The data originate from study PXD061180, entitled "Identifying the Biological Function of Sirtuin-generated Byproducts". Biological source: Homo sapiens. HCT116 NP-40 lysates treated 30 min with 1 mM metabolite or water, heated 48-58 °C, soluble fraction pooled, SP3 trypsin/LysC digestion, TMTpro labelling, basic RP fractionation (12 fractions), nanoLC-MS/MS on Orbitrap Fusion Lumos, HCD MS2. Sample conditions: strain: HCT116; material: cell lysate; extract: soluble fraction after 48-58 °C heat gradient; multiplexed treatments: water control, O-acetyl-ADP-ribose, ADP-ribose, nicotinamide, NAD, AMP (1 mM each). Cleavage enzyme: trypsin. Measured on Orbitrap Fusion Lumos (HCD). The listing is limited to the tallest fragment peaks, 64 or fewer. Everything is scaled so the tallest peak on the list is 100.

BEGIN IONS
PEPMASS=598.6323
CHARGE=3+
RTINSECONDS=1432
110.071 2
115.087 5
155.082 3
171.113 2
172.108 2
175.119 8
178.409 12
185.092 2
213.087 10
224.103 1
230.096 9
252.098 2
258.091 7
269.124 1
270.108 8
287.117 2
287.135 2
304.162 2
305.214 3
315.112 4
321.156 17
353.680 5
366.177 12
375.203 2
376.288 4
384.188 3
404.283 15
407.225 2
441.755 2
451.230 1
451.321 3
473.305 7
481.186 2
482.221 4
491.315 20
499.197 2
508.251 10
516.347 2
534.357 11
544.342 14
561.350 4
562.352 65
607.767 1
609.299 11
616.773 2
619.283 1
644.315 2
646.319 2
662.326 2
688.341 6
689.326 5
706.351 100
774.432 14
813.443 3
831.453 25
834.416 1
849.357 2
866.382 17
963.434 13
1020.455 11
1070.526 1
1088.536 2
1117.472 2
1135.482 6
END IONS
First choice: (tmtpro)-VSAPDGPC(cam)PTGFER
How sure: 99%
PTMs: a TMTpro tag on the N-terminus and carbamidomethylation on C8
Elemental formula: C71[13C]7H121N19[15N]2O25S
Theoretical neutral mass: 1792.8739 Da
Error: +0.7 ppm
Backbone bonds with an ion: 13 of 13
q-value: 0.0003
Protein's organism: Homo sapiens
Measured neutral mass: 1792.875 Da
Order not shown by the fragments: none
What each peak is: 155.082 -> int GP | 175.119 -> y1 | 185.092 -> int PD-CO | 213.087 -> int PD | 230.096 -> int PC(cam)-CO | 258.091 -> int PC(cam) | 270.108 -> int PDG | 287.135 -> y2-NH3 | 304.162 -> y2 | 305.214 -> cleaved tag | 315.112 -> int GPC(cam) | 353.680 -> y6 2+ | 376.288 -> a1 | 404.283 -> b1 | 451.230 -> y3 | 473.305 -> b2-H2O | 482.221 -> y8 2+ | 491.315 -> b2 | 508.251 -> y4 | 534.357 -> a3 | 544.342 -> b3-H2O | 562.352 -> b3 | 607.767 -> y11-H2O 2+ | 609.299 -> y5 | 616.773 -> y11 2+ | 688.341 -> y6-H2O | 689.326 -> y6-NH3 | 706.351 -> y6 | 774.432 -> b5 | 813.443 -> b6-H2O | 831.453 -> b6 | 849.357 -> y7-NH3 | 866.382 -> y7 | 963.434 -> y8 | 1020.455 -> y9 | 1070.526 -> b8-H2O | 1088.536 -> b8 | 1117.472 -> y10-H2O | 1135.482 -> y10